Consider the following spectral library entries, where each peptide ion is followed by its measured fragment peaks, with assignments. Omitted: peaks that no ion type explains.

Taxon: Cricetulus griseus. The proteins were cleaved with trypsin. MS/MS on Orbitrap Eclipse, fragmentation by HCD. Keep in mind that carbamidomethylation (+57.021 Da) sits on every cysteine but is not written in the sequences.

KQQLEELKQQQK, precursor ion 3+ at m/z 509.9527
240.13 | 41 = b2-NH3 / 257.16 | 17 = b2 / 258.14 | 24 = y2-NH3 / 330.20 | 14 = y5^2 / 385.22 | 17 = b3 /
386.74 | 30 = y6^2 / 442.25 | 17 = y7-H2O^2 / 481.27 | 17 = b4-NH3 / 504.28 | 100 = parent-NH3^3 / 513.28 | 19 = y4-H2O /
514.27 | 34 = y4-NH3 / 531.28 | 25 = y4 / 572.32 | 19 = y9^2 / 627.35 | 56 = b5 / 659.38 | 27 = y5 /
691.38 | 35 = b11^2 / 691.87 | 57 = y11-NH3^2 / 700.39 | 32 = y11^2 / 739.36 | 20 = b6-NH3 / 756.39 | 29 = b6 /
772.46 | 15 = y6 / 869.47 | 21 = b7
Certainty: 99%

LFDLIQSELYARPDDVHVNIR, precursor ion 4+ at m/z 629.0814
175.12 | 14 = y1 / 199.18 | 18 = int. LI-CO / 201.12 | 34 = int. DL-CO / 227.18 | 7 = int. LI / 229.12 | 28 = int. DL /
233.16 | 70 = a2 / 242.15 | 11 = int. IQ / 261.16 | 25 = b2 / 263.10 | 13 = int. FD / 319.69 | 17 = y5^2 /
342.20 | 6 = int. DLI / 369.23 | 21 = y6^2 / 376.19 | 64 = b3 / 402.24 | 7 = y3 / 461.28 | 8 = a4 /
489.27 | 14 = b4 / 501.31 | 11 = y4 / 523.28 | 11 = y13^3 / 610.83 | 8 = y10^2 / 646.35 | 17 = y11^2 /
727.88 | 27 = y12^2 / 784.42 | 26 = y13^2 / 848.94 | 23 = y14^2 / 852.48 | 8 = y7 / 892.46 | 100 = y15^2 /
947.48 | 18 = y16-H2O^2 / 947.97 | 36 = y16-NH3^2 / 956.48 | 73 = y16^2 / 956.99 | 97 = y16^2 13C / 1013.03 | 19 = y17^2 /
1064.56 | 9 = y9
Certainty: 99%

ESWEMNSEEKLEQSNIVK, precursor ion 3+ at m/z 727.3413
159.09 | 100 = imm(W) / 189.09 | 11 = a2 / 199.07 | 13 = b2-H2O / 217.08 | 15 = b2 / 246.18 | 19 = y2 /
385.15 | 25 = b3-H2O / 400.22 | 9 = y7-H2O^2 / 514.19 | 23 = b4-H2O / 560.34 | 12 = y5 / 688.40 | 14 = y6 /
702.37 | 18 = y12^2 / 759.39 | 32 = y13^2 / 759.90 | 33 = y13^2 13C / 817.44 | 22 = y7 / 824.91 | 57 = y14^2 /
880.43 | 15 = y15-H2O^2 / 880.93 | 24 = y15-NH3^2 / 889.44 | 45 = y15^2 / 930.52 | 18 = y8 / 982.47 | 13 = y16^2 /
982.98 | 20 = y16^2 13C
Certainty: 99%

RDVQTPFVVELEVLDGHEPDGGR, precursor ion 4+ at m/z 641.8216
199.14 | 10 = int. VV / 201.12 | 28 = int. VE-CO / 215.14 | 22 = int. EL-CO / 217.13 | 22 = int. PF-CO / 229.12 | 32 = int. VE /
243.13 | 29 = int. EL / 245.13 | 21 = int. PF / 289.16 | 46 = y3 / 291.65 | 16 = b5-H2O^2 / 300.66 | 14 = b5^2 /
328.19 | 10 = int. VVE / 340.18 | 17 = b6-H2O^2 / 342.20 | 9 = int. VEL / 344.20 | 14 = int. PFV / 470.20 | 12 = y9^2 /
472.26 | 16 = b8^2 / 499.26 | 30 = b4 / 501.24 | 54 = y5 / 526.74 | 33 = y10^2 / 572.31 | 26 = a5 /
576.27 | 39 = y11^2 / 577.30 | 9 = b10-H2O^2 / 582.30 | 14 = b5-H2O / 600.31 | 69 = b5 / 630.27 | 31 = y6 /
655.66 | 14 = y18^3 / 697.34 | 69 = y13^2 / 752.85 | 11 = y14-H2O^2 / 753.35 | 13 = y14-NH3^2 / 761.86 | 48 = y14^2 /
762.36 | 52 = y14^2 13C / 767.34 | 14 = y7 / 811.39 | 56 = y15^2 / 816.44 | 18 = a7 / 824.36 | 40 = y8 /
844.43 | 100 = b7 / 860.93 | 25 = y16^2 / 915.50 | 18 = a8 / 939.39 | 39 = y9 / 943.50 | 64 = b8 /
1052.48 | 34 = y10 / 1151.55 | 9 = y11 / 1171.61 | 13 = b10 / 1280.57 | 10 = y12
Certainty: 99%